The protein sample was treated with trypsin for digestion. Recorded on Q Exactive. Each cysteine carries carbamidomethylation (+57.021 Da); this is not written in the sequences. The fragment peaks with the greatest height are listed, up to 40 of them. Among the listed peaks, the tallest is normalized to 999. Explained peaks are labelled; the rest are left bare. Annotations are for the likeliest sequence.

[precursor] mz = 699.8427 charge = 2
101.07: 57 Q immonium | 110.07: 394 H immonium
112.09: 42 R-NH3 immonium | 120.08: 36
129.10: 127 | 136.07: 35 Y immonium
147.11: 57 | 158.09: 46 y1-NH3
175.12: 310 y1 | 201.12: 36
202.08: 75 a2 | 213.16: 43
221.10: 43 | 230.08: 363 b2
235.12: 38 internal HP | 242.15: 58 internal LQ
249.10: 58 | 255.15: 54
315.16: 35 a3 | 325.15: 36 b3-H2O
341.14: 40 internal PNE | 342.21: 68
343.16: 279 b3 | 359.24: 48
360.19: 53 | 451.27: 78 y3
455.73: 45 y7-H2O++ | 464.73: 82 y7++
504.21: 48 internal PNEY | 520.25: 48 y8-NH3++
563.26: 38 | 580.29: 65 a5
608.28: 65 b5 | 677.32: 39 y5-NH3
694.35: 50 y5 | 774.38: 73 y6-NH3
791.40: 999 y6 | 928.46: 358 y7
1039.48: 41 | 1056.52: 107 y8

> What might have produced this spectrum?
NDLQHPNEYIR
P(correct): 0.99